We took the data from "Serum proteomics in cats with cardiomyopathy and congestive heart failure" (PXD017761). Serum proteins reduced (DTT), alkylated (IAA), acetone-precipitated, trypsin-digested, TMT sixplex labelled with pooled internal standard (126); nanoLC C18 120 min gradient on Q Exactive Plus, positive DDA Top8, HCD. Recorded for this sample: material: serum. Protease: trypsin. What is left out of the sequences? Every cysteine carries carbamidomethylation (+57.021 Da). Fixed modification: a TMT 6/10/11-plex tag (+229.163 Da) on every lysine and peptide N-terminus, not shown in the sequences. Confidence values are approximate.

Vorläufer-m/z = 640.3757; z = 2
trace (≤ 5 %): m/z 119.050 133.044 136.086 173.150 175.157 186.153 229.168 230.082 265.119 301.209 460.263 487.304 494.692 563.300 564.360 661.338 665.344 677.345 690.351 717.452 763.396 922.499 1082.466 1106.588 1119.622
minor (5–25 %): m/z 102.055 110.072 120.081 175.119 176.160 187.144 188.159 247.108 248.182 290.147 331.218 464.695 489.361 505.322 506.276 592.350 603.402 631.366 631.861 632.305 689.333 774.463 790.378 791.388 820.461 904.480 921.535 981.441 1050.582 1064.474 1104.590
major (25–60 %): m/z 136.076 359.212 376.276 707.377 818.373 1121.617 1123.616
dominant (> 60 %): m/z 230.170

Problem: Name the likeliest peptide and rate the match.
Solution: {"EFGNNLK": "99%"}

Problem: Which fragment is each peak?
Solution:
mz,ion
102.06,imm. E
120.08,imm. F
230.17,intact tag
331.22,a1+
359.21,b1+
376.28,y1+
489.36,y2+
506.28,b2+
563.30,b3+
603.40,y3+
631.37,prec-H2O++
631.86,prec-NH3++
677.35,b4+
717.45,y4+
763.40,a5+
774.46,y5+
791.39,b5+
904.48,b6+
921.54,y6+

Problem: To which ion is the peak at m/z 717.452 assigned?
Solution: The ion y4+ accounts for m/z 717.452: the last 4 residues (NNLK), charge 1+.

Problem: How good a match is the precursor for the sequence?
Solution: We calculate m/z 640.3742, so the error is +2.4 ppm.

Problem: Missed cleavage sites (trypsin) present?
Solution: Missed sites: 0.

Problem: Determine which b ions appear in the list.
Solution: b1, b2, b3, b4, b5 and b6.